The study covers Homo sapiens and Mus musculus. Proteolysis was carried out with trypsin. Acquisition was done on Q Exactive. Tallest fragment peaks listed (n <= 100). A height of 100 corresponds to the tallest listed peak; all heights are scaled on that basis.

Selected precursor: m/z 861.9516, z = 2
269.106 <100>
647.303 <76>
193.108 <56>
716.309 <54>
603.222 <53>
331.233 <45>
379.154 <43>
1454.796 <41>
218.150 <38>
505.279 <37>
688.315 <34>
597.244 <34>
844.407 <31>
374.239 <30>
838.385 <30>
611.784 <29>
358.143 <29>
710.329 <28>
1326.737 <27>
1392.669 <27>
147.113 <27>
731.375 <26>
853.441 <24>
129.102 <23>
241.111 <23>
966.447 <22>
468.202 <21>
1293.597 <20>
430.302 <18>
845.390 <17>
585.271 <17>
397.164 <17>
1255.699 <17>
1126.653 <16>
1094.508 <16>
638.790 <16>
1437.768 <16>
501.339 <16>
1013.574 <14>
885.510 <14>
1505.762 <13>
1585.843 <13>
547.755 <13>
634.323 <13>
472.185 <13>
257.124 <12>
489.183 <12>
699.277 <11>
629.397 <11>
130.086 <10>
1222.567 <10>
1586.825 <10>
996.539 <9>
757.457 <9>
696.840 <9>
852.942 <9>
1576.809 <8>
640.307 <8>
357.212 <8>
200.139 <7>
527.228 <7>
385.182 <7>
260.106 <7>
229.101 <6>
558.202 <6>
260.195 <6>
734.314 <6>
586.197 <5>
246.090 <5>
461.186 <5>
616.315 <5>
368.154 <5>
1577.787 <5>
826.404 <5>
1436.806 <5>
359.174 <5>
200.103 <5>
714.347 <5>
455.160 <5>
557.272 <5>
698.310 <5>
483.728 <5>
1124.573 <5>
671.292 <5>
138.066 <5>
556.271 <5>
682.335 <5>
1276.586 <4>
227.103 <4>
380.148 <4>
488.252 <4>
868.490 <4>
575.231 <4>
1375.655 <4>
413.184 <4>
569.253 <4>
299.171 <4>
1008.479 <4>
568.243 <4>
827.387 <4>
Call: HMQAELQQQQAVLAK (very strong)
Modified residues: none
Elemental formula: C73H123N23O23S
Calculated monoisotopic mass: 1721.8883 Da
Error: +0.2 ppm
Intensity explained: 62%
Cleavages seen: 14 of 14
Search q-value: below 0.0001
Source protein: Sperm-associated antigen 5 (SPAG5, Q96R06)
Residues: 780-794
Measured neutral mass: 1721.889 Da
Explained peaks: 129.102 y1-H2O, 130.086 y1-NH3, 147.113 y1, 200.103 internal QA, 200.139 y2-H2O, 218.150 y2, 241.111 a2, 257.124 internal QQ, 260.106 internal MQ, 269.106 b2, 299.171 internal QAV, 331.233 y3, 379.154 b3-H2O, 385.182 internal QQQ, 397.164 b3, 430.302 y4, 468.202 b4, 483.728 b8^2, 501.339 y5, 547.755 b9^2, 569.253 a5, 597.244 b5, 611.784 b10^2, 629.397 y6, 638.790 b11-NH3^2, 647.303 b11^2, 682.335 a6, 696.840 b12^2, 710.329 b6, 757.457 y7, 838.385 b7, 852.942 parent-H2O^2, 853.441 parent-NH3^2, 868.490 y8-NH3, 885.510 y8, 966.447 b8, 996.539 y9-NH3, 1013.574 y9, 1094.508 b9, 1126.653 y10, 1222.567 b10, 1255.699 y11, 1293.597 b11, 1326.737 y12, 1392.669 b12, 1437.768 y13-NH3, 1454.796 y13, 1505.762 b13, 1585.843 y14